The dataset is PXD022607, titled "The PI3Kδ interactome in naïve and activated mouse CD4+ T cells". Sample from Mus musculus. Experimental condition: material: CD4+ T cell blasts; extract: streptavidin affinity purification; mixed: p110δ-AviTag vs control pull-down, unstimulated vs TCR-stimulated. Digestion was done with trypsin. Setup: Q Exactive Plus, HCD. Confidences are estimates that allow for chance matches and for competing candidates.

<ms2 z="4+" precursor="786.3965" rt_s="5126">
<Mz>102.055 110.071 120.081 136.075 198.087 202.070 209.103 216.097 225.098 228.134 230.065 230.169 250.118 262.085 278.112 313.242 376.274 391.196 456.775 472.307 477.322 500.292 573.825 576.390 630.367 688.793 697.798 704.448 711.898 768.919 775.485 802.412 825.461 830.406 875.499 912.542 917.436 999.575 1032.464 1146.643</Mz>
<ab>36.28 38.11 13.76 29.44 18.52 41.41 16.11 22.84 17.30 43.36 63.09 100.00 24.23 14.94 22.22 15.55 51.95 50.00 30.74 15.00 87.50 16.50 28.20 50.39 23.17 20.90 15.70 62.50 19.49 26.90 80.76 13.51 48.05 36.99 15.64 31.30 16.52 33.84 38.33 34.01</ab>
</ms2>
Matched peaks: y(1) 376.274, y(2) 477.322, y(3) 576.390, y(4) 704.448, y(5) 775.485, y(6) 912.542, y(6)^2 456.775, y(7) 999.575, y(7)^2 500.292, y(8) 1146.643, y(8)^2 573.825, y(9)^2 630.367, y(10)^2 711.898, y(11)^2 768.919, y(12)^2 825.461, b(4) 830.406, b(5) 917.436, b(6) 1032.464, b(9)^2 697.798, b(9)-H2O^2 688.793, a(4) 802.412, int. NT-H2O 198.087, int. HA 209.103, int. NT 216.097, int. SH 225.098, int. LN 228.134, int. NY-CO 250.118, int. M[+15.9949]N 262.085, int. NY 278.112, int. LNY 391.196, imm. E 102.055, imm. H 110.071, imm. F 120.081, imm. Y 136.075, whole tag 230.169
ID: [+229.1629]-EENK[+100.0160]SDM[+15.9949]NTVLNYIFSHAQVTK[+229.1629]
Chance of being right: 90%
Other contenders: n/a
Theoretical neutral mass: 3141.5694 Da | Precursor error: -4.0 ppm | Cleavages seen: 16 of 21 | Source protein: Acetyl-CoA carboxylase 1 (Acaca, Q5SWU9) | Species: Mus musculus